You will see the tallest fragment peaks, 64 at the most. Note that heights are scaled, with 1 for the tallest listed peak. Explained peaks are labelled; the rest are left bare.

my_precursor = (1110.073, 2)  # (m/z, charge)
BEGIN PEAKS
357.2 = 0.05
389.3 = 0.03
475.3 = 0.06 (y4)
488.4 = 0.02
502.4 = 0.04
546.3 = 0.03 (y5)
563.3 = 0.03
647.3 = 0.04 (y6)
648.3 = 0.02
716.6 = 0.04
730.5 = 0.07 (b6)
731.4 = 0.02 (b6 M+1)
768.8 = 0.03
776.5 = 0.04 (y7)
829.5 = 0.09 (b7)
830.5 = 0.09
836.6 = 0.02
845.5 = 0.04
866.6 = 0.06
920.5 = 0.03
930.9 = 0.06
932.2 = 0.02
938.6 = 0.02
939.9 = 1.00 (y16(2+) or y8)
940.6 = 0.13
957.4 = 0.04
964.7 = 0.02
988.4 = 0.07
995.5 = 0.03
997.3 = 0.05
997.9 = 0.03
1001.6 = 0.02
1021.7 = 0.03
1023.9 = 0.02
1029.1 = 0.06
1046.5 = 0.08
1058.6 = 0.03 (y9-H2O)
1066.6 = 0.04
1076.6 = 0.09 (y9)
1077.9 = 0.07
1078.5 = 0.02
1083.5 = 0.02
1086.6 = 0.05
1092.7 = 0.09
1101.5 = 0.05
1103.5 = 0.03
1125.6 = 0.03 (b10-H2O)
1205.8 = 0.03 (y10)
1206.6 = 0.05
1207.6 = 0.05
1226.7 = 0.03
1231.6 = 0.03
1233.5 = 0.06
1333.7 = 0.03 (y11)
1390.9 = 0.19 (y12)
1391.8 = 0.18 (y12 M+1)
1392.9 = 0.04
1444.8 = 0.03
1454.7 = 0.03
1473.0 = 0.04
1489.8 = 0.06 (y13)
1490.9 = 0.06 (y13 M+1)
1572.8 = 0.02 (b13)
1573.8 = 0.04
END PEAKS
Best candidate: ILDPQYVGKEHYETATQVK
Conf.: almost certain
Molecular formula: C100H155N25O32; Calculated monoisotopic mass: 2218.1270 Da; Bonds covered: 9 of 18; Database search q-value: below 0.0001; Taxon: Cutibacterium granulosum

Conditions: Source species: Cutibacterium granulosum DSM 20700. Proteins were proteolysed with trypsin. MS/MS on Orbitrap Fusion Lumos, fragmentation by CID. MS2 resolution: low (0.5 m/z tolerance).